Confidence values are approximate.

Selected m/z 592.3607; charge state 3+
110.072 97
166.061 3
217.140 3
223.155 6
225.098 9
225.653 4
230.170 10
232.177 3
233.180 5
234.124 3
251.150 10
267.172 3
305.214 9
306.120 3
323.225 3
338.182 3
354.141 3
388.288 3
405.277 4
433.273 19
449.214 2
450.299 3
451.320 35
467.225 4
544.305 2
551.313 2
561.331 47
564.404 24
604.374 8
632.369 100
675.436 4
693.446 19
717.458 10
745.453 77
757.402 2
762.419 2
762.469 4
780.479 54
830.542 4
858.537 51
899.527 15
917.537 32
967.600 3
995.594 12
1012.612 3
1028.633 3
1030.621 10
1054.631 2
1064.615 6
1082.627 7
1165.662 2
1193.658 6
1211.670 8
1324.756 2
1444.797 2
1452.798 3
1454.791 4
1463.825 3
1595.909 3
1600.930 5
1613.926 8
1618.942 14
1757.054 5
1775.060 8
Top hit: [TMTpro]-QQAILHSELK[TMTpro]
Match confidence: confident
Other candidates: -
Mods: a TMTpro tag on the N-terminus and a TMTpro tag on K10; Molecular formula: C67[13C]14H137N17[15N]4O22; Calculated mass: 1774.0598 Da; Mass error: +0.3 ppm; Source protein: Apolipoprotein B-100 (APOB, A0A9F3QUS3); Residues: 1572-1581; Protein's organism: Python bivittatus; Measured neutral mass: 1774.060 Da; Residues whose order the peaks leave open: none
Interpreted peaks: 451.320 [y1] | 564.404 [y2] | 693.446 [y3] | 780.479 [y4] | 917.537 [y5] | 1030.621 [y6] | 433.273 [b1] | 561.331 [b2] | 632.369 [b3] | 745.453 [b4] | 858.537 [b5] | 995.594 [b6] | 1082.627 [b7] | 1211.670 [b8] | 1324.756 [b9] | 675.436 [y3-18] | 762.469 [y4-18] | 899.527 [y5-18] | 1012.612 [y6-18] | 544.305 [b2-17] | 1064.615 [b7-18] | 1193.658 [b8-18] | 405.277 [a1] | 604.374 [a3] | 717.458 [a4] | 830.542 [a5] | 967.600 [a6] | 1054.631 [a7] | 1775.060 [p] | 223.155 [int. LH-28] | 225.098 [int. HS] | 251.150 [int. LH] | 338.182 [int. LHS] | 354.141 [int. HSE] | 467.225 [int. LHSE] | 110.072 [immonium H] | 305.214 [intact tag]

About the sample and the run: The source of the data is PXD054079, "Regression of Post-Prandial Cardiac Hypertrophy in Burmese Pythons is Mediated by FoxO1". Sample from Python bivittatus. Proteolytic enzyme: trypsin. Spectrometer: Q Exactive HF-X. Where isotope peaks gave a fragment's charge, it was converted to its singly charged m/z.